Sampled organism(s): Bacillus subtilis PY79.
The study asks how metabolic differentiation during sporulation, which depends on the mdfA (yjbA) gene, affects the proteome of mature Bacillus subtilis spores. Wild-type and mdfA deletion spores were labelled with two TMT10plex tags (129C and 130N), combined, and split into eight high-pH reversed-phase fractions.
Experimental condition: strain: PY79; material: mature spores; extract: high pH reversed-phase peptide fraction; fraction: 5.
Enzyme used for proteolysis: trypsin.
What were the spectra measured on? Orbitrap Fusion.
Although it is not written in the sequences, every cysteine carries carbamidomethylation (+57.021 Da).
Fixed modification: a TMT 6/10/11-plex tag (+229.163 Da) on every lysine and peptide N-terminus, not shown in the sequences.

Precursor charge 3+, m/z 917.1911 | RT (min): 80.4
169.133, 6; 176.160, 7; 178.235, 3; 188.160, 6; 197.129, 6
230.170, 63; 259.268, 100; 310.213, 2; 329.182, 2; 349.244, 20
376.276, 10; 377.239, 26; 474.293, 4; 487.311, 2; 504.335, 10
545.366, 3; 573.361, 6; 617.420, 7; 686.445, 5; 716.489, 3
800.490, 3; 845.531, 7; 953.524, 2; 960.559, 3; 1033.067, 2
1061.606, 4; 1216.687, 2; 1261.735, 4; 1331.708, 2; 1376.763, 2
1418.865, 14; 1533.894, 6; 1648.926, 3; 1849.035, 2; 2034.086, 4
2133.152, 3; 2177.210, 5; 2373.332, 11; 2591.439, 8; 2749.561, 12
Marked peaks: 169.133 is int. PV-28, 197.129 is int. PV, 230.170 is whole tag, 310.213 is int. PVL, 329.182 is int. LNT, 349.244 is a1, 376.276 is y1, 377.239 is b1, 474.293 is b2, 487.311 is y2-17, 504.335 is y2, 545.366 is a3, 573.361 is b3, 617.420 is y3, 686.445 is b4, 716.489 is y4, 800.490 is b5, 845.531 is y5, 960.559 is y6, 1061.606 is y7, 1216.687 is b9, 1331.708 is b10, 1418.865 is y8, 1533.894 is y9, 1648.926 is y10, 1849.035 is y12, 2034.086 is b14, 2133.152 is b15, 2177.210 is y15, 2373.332 is y17, 2749.561 is parent
Potential peptides:
1. FPVLNTSIDDKTDEVIQK 0.99
Mods: only the fixed ones; Elemental formula: C115[13C]12H208N25[15N]3O38; Calculated monoisotopic mass: 2748.5518 Da; Error: -0.1 ppm; Matched intensity: 66%; From protein: Dihydrolipoyllysine-residue acetyltransferase component of pyruvate dehydrogenase complex (pdhC, P21883); Location: 284-301; Organism: Bacillus subtilis; Order not fixed by the main ion series: S7-I8